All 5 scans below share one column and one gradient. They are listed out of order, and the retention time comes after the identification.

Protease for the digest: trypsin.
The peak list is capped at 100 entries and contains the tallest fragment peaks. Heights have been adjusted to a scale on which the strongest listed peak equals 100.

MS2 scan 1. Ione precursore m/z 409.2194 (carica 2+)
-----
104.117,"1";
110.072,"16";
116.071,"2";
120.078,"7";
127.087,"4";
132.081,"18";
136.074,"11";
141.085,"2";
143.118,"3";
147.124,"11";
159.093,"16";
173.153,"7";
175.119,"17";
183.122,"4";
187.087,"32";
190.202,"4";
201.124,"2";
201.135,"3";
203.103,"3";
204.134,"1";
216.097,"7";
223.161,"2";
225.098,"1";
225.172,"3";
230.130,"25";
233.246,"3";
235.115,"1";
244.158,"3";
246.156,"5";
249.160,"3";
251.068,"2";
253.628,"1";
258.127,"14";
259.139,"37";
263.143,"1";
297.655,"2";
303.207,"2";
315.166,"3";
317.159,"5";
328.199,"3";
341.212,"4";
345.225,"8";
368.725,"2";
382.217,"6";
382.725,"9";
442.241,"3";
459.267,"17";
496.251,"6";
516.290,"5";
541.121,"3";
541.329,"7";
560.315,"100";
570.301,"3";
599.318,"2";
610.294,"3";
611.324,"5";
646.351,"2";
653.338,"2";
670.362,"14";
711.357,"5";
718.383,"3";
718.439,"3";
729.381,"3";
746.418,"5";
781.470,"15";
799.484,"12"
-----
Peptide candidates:
1. AWTNVAR - 98%
Ion assignments:
175.119 → y1
246.156 → y2
345.225 → y3
459.267 → y4
560.315 → y5
258.127 → b2
328.199 → y3-NH3
442.241 → y4-NH3
230.130 → a2
315.166 → int(TNV)
159.093 → immonium W
Retention time: 7.4 min

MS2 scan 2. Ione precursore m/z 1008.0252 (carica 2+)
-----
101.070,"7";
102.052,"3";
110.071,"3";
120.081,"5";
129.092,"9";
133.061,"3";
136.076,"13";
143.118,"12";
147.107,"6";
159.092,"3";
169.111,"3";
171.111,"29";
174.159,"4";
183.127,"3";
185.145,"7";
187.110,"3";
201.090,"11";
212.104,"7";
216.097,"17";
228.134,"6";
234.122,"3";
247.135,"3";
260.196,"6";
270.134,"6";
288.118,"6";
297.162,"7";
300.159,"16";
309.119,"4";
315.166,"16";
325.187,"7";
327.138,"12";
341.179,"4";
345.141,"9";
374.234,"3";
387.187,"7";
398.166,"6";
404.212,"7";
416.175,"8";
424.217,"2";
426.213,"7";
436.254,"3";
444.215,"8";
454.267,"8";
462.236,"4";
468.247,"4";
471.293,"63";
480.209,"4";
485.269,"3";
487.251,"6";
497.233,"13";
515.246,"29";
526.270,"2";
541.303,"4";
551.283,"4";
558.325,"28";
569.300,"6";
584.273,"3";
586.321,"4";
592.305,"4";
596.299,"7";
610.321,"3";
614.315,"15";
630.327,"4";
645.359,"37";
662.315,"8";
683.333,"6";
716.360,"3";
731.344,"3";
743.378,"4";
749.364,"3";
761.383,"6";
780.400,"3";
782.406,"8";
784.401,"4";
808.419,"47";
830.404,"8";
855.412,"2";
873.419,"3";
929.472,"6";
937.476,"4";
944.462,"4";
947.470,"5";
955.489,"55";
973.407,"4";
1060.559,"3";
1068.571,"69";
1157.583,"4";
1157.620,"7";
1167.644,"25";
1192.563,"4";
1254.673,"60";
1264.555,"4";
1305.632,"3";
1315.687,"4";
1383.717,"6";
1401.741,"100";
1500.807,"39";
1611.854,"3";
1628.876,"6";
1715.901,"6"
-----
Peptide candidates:
1. VAESQVFSVLFYSSPNLK - 99%
Ion assignments:
260.196 → y2
471.293 → y4
558.325 → y5
645.359 → y6
808.419 → y7
955.489 → y8
1068.571 → y9
1167.644 → y10
1254.673 → y11
1401.741 → y12
1500.807 → y13
1628.876 → y14
1715.901 → y15
171.111 → b2
300.159 → b3
387.187 → b4
515.246 → b5
614.315 → b6
761.383 → b7
1060.559 → b10
454.267 → y4-NH3
541.303 → y5-NH3
937.476 → y8-H2O
1383.717 → y12-H2O
1611.854 → y14-NH3
497.233 → b5-H2O
596.299 → b6-H2O
743.378 → b7-H2O
830.404 → b8-H2O
929.472 → b9-H2O
143.118 → a2
487.251 → a5
586.321 → a6
212.104 → int(PN)
216.097 → int(SQ)
228.134 → int(QV)
288.118 → int(AES)
315.166 → int(SQV)
325.187 → int(PNL)
345.141 → int(ESQ)
416.175 → int(AESQ)
462.236 → int(SQVF)
101.070 → immonium Q
120.081 → immonium F
136.076 → immonium Y
Retention time: 69.7 min

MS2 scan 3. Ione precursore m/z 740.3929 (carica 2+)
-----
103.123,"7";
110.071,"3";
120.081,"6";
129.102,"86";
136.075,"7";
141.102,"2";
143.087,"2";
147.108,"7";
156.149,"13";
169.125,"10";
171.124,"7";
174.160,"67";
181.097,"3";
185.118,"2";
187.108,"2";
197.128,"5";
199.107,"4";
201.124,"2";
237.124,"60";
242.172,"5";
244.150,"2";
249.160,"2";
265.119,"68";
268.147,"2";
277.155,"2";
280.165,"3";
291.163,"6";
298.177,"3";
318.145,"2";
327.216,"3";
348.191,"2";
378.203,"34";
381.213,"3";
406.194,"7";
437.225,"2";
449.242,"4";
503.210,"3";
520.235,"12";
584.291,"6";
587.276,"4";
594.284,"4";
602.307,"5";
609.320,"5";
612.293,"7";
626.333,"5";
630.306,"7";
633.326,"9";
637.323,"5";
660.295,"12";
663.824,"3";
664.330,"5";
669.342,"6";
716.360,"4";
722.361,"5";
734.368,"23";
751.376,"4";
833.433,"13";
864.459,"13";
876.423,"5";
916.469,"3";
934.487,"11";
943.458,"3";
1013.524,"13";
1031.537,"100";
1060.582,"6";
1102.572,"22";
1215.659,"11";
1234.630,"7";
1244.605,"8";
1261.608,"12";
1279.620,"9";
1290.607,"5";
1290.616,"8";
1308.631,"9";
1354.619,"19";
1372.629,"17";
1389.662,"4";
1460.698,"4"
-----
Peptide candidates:
1. TYLAPTVTLNN[Deamidated]GSK - 90%
Ion assignments:
291.163 → y3
406.194 → y4
520.235 → y5
633.326 → y6
734.368 → y7
833.433 → y8
934.487 → y9
1031.537 → y10
1102.572 → y11
1215.659 → y12
265.119 → b2
378.203 → b3
449.242 → b4
129.102 → y1-H2O
503.210 → y5-NH3
716.360 → y7-H2O
916.469 → y9-H2O
1013.524 → y10-H2O
237.124 → a2
181.097 → int(PT-H2O)
199.107 → int(PT)
201.124 → int(TV)
249.160 → int(YL-CO)
277.155 → int(YL)
280.165 → int(PTV-H2O)
298.177 → int(PTV)
348.191 → int(YLA)
136.075 → immonium Y
Retention time: 31.4 min

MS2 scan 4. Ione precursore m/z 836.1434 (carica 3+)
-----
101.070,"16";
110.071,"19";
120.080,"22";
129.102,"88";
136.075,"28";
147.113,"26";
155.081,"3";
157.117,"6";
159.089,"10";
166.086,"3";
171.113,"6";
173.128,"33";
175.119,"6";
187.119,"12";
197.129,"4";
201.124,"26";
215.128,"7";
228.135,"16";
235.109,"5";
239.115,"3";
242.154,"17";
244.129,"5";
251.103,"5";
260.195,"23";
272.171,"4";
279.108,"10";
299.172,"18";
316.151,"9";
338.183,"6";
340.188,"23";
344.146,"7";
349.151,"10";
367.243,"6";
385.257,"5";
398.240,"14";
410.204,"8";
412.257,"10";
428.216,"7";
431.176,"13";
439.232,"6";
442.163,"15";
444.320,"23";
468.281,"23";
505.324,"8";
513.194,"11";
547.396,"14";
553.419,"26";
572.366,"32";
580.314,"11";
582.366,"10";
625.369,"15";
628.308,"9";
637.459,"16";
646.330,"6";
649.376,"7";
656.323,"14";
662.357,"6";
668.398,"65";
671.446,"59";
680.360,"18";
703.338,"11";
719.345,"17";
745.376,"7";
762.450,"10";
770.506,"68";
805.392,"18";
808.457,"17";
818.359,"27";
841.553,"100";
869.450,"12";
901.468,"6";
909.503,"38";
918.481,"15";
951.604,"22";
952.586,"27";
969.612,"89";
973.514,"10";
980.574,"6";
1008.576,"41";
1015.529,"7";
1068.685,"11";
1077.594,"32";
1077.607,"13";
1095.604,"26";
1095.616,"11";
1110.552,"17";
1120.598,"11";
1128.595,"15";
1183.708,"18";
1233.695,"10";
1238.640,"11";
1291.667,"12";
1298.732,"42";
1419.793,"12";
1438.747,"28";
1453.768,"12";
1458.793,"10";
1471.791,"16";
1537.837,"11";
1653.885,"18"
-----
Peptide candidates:
1. SLKPELPSGVSIDDVQAVVQAIIK - 99%
Ion assignments:
147.113 → y1
260.195 → y2
444.320 → y4
671.446 → y6
770.506 → y7
841.553 → y8
969.612 → y9
1068.685 → y10
1183.708 → y11
1298.732 → y12
201.124 → b2
668.398 → b6
909.503 → b9
1008.576 → b10
1095.604 → b11
662.357 → b13²⁺
1438.747 → b14
918.481 → b18²⁺
129.102 → y1-H2O
952.586 → y9-NH3
1077.594 → b11-H2O
173.128 → a2
980.574 → a10
171.113 → int(AV)
228.135 → int(VQ)
244.129 → int(SGV)
299.172 → int(VQA)
316.151 → int(SID)
340.188 → int(PEL)
344.146 → int(IDD)
398.240 → int(VQAV)
412.257 → int(VQAI)
428.216 → int(PSGVS)
431.176 → int(SIDD)
468.281 → int(LKPE)
101.070 → immonium Q
Retention time: 85.0 min

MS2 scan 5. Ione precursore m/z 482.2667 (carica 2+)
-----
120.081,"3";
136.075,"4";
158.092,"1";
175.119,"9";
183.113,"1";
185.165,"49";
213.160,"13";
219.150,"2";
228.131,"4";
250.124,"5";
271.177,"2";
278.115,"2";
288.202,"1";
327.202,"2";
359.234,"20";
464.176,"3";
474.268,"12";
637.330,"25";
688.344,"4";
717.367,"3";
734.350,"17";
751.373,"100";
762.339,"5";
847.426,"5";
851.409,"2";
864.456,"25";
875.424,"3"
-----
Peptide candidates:
1. VLNYDALR - 99%
Ion assignments:
175.119 → y1
288.202 → y2
474.268 → y4
637.330 → y5
751.373 → y6
864.456 → y7
213.160 → b2
327.202 → b3
158.092 → y1-NH3
271.177 → y2-NH3
734.350 → y6-NH3
847.426 → y7-NH3
185.165 → a2
278.115 → int(NY)
464.176 → int(NYDA)
136.075 → immonium Y
Retention time: 22.4 min